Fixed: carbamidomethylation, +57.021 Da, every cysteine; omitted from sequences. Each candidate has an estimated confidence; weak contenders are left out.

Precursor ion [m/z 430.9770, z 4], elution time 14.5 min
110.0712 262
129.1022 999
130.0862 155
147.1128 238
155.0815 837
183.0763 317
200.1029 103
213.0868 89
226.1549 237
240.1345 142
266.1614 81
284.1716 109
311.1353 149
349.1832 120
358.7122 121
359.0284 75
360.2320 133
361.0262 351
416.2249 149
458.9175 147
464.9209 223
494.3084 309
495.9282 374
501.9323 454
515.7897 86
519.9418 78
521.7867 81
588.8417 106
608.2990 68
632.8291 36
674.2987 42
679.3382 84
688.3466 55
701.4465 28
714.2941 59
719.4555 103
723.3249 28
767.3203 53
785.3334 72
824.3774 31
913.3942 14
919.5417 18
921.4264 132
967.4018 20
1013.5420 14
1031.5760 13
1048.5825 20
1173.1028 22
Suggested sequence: EAQSEKEEAPKPLHK, near certain
PTMs: none | Chemical formula: C74H121N21O26 | Theoretical neutral mass: 1719.8792 Da | Precursor mass error: -0.2 ppm | Backbone bonds with an ion: 8 of 14 | Protein: DNA topoisomerase 2-binding protein 1 (TOPBP1, Q92547) | Observed mass: 1719.879 Da
Fragment annotation: 147.1128 = y1; 284.1716 = y2; 494.3084 = y4; 719.4555 = y6; 360.2320 = y6^2; 919.5417 = y8; 1048.5825 = y9; 588.8417 = y10^2; 464.9209 = y12^3; 129.1022 = y1-H2O; 130.0862 = y1-NH3; 266.1614 = y2-H2O; 515.7897 = y9-H2O^2; 183.0763 = b2-H2O; 311.1353 = b3-H2O; 785.3334 = b7-NH3; 913.3942 = b8-H2O; 110.0712 = immonium H

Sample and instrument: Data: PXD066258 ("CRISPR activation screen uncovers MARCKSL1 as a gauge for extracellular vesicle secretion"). Species sampled: Homo sapiens. The proteins underwent trypsin digestion. Fragmentation method: HCD.